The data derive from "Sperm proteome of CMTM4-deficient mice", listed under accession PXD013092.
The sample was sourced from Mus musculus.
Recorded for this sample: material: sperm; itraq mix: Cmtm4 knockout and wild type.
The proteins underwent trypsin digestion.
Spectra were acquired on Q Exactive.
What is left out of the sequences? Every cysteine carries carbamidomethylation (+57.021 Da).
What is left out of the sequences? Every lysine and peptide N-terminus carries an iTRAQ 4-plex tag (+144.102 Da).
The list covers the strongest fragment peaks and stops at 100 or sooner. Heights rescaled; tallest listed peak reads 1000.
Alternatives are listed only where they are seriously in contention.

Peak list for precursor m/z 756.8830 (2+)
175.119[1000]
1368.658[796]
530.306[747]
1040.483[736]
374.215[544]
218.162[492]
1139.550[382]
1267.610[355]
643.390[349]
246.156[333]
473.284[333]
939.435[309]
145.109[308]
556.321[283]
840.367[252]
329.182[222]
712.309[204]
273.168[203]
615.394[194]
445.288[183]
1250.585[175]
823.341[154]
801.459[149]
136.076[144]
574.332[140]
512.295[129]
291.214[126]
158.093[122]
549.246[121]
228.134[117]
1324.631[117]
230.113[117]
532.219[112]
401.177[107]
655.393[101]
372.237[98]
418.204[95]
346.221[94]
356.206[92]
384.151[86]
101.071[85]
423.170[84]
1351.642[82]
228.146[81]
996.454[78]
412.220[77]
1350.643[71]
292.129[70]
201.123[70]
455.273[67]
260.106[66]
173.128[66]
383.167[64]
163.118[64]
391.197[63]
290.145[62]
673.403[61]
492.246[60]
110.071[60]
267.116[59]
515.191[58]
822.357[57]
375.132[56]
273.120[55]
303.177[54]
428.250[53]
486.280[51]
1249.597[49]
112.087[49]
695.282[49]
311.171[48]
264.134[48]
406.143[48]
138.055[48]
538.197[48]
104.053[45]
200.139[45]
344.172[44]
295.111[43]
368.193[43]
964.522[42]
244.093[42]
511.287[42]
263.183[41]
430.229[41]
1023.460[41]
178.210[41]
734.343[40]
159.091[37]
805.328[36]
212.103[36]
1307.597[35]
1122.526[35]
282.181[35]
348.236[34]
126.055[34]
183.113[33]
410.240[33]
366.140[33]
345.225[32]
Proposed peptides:
1. TQVTVQYMQDR, 99%
Mods: only the fixed ones
Elemental formula: C61[13C]3H105N18[15N]O21S
Explained intensity: 68%
Protein's organism: Mus musculus
Residues whose order the peaks leave open: none
Peak annotations: y1+ at 175.119 | y8+ at 1040.483 | b2+ at 374.215 | a1+ at 218.162 | y9+ at 1139.550 | y10+ at 1267.610 | b1+ at 246.156 | b3+ at 473.284 | y7+ at 939.435 | whole tag at 145.109 | b4-H2O+ at 556.321 | y6+ at 840.367 | internal QVT at 329.182 | y5+ at 712.309 | a3+ at 445.288 | y10-NH3+ at 1250.585 | y6-NH3+ at 823.341 | b6+ at 801.459 | imm. Y at 136.076 | b4+ at 574.332 | y1-NH3+ at 158.093 | y4+ at 549.246 | internal QV at 228.134 | y4-NH3+ at 532.219 | y3-NH3+ at 401.177 | b5-H2O+ at 655.393 | y3+ at 418.204 | a2+ at 346.221 | b2-H2O+ at 356.206 | imm. Q at 101.071 | internal QYM at 423.170 | internal QY at 292.129 | internal VT at 201.123 | b3-H2O+ at 455.273 | internal MQ at 260.106 | internal VT-CO at 173.128 | internal VQY at 391.197 | y2+ at 290.145 | b5+ at 673.403 | internal TVQY at 492.246 | internal YM-CO at 267.116 | y6-H2O+ at 822.357 | internal MQD at 375.132 | y2-NH3+ at 273.120 | internal QVTV at 428.250 | y10-H2O+ at 1249.597 | imm. R-NH3 at 112.087 | y5-NH3+ at 695.282 | internal QVT-H2O at 311.171 | internal QY-CO at 264.134 | internal YMQD at 538.197 | imm. M at 104.053 | internal QV-CO at 200.139 | internal YM at 295.111 | b7+ at 964.522 | internal QD at 244.093 | y8-NH3+ at 1023.460 | y9-NH3+ at 1122.526 | internal VT-H2O at 183.113